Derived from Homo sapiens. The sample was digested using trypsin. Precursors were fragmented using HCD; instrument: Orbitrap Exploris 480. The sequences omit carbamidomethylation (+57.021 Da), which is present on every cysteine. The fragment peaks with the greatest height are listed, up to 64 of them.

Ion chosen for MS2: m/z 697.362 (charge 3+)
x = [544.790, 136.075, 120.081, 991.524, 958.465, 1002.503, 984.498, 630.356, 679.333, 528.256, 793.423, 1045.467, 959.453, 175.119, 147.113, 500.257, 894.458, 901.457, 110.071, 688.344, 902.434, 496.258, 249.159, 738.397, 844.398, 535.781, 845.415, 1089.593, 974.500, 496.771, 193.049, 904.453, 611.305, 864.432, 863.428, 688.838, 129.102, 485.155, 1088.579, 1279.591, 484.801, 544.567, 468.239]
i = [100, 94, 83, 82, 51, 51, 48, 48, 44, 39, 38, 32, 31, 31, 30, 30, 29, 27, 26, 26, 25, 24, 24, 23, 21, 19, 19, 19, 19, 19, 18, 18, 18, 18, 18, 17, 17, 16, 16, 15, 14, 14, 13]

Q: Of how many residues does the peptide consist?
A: The peptide is 18 residues long.

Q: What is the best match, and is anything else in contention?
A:
1) YINHPLYTPPTYGAQQVK, 99%

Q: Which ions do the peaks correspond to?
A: imm H at 110.071, y1-H2O+ at 129.102, imm Y at 136.075, y1+ at 147.113, a2+ at 249.159, y9++ at 496.258, b4+ at 528.256, y10-H2O++ at 535.781, y10++ at 544.790, y6+ at 630.356, b6+ at 738.397, y7+ at 793.423, y8+ at 894.458, b7+ at 901.457, y9-NH3+ at 974.500, b8-H2O+ at 984.498, y9+ at 991.524, b8+ at 1002.503, y10+ at 1088.579

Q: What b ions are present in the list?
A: b4, b6, b7 and b8.

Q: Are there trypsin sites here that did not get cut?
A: Missed cleavages: none.